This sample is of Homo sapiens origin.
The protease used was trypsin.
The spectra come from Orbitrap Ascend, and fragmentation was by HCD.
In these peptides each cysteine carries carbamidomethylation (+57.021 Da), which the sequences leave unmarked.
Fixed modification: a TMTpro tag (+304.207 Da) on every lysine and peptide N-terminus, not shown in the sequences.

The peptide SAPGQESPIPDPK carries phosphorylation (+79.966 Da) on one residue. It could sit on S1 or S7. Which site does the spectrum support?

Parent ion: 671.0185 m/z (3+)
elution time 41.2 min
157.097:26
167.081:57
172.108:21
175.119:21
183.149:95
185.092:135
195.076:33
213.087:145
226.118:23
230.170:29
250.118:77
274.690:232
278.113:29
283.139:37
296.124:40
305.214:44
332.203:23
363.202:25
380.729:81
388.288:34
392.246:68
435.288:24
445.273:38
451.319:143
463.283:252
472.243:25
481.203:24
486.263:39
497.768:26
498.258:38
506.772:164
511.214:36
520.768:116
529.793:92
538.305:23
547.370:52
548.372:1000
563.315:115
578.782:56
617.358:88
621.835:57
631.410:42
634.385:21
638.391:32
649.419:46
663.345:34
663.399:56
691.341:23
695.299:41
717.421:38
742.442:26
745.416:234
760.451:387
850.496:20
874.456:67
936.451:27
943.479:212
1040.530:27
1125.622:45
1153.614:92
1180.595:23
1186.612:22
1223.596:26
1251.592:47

The modified site is S7, giving SAPGQES[Phospho]PIPDPK. What is seen for b2 at 463.283, b4 at 617.358 and b5 at 745.416 fits S7 and does not fit S1.

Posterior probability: 99%
Assignments: 548.372 -> y2, 760.451 -> y4, 463.283 -> b2, 745.416 -> b5, 274.690 -> y2^2+, 943.479 -> b7-H3PO4, 213.087 -> int(PD), 451.319 -> y1, 185.092 -> int(PD-CO), 1153.614 -> b9-H3PO4, 617.358 -> b4, 380.729 -> y4^2+, 392.246 -> b1, 874.456 -> b6, 663.399 -> y3, 1251.592 -> b9, 305.214 -> cleaved tag, 445.273 -> b2-H2O, 717.421 -> a5, 283.139 -> int(PGQ), 1040.530 -> b8-H3PO4, 742.442 -> y4-H2O, 1223.596 -> a9, 435.288 -> a2, 226.118 -> int(APG), 332.203 -> y3^2+